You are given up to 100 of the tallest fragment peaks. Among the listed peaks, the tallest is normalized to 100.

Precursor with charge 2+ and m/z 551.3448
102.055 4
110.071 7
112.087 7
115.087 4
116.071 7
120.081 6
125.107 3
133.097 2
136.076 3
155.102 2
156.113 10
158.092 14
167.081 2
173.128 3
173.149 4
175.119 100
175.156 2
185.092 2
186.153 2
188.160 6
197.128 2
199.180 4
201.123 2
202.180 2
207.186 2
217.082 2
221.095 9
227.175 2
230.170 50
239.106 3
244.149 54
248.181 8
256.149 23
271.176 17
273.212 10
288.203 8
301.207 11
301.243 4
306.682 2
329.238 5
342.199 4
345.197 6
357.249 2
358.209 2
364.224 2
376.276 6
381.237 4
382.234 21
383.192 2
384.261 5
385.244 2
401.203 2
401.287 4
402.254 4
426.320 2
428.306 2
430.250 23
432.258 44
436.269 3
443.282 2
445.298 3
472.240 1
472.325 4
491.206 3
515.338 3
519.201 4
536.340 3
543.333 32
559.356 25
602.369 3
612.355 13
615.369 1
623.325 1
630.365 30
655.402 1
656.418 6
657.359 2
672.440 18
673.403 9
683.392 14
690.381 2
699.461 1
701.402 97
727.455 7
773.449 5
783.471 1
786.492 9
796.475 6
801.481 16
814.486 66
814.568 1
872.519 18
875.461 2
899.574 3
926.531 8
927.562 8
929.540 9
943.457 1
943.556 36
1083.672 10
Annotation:
175.119,y1+ +R
288.203,y2+ +I
401.287,y3+ +L
472.325,y4+ +A
559.356,y5+ +S
672.440,y6+ +L
801.481,y7+ +E
301.207,b1+ +(tmt)-A
430.250,b2+ +E
543.333,b3+ +L
630.365,b4+ +S
701.402,b5+ +A
814.486,b6+ +L
927.562,b7+ +I
158.092,y1-NH3+
271.176,y2-NH3+
384.261,y3-NH3+
783.471,y7-H2O+
612.355,b4-H2O+
683.392,b5-H2O+
796.475,b6-H2O+
273.212,a1+
402.254,a2+
515.338,a3+
602.369,a4+
673.403,a5+
786.492,a6+
899.574,a7+
173.128,internal LS-CO
199.180,internal LI-CO
201.123,internal LS
227.175,internal LI
385.244,internal LSAL
401.203,internal ELSA
102.055,immonium E
112.087,immonium R-NH3
230.170,whole tag
Hits:
1) (tmt)-AELSALIR: firm, 99%
Chemical formula: C46[13C]4H89N12[15N]O14; Calculated mass: 1100.6756 Da; Precursor error: -0.5 ppm; Cleavages seen: 7 of 7; From protein: Probable cell division protein WhiA (whiA, Q7A2U9); Protein positions: 23-30; Organism: Staphylococcus aureus; Precursor neutral mass: 1100.675 Da

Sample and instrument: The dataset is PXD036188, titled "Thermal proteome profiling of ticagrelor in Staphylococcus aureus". This sample is of Staphylococcus aureus origin. Cells or lysate treated with ticagrelor doses, heated across a temperature range; soluble protein collected, processed by modified SP3, trypsin-digested, TMT-labelled, analysed by shotgun LC-MS/MS on a Q Exactive Orbitrap. Sample details: tmt mix: ticagrelor doses and temperatures (2D thermal proteome profiling). Enzyme used for proteolysis: trypsin. Measured on Q Exactive.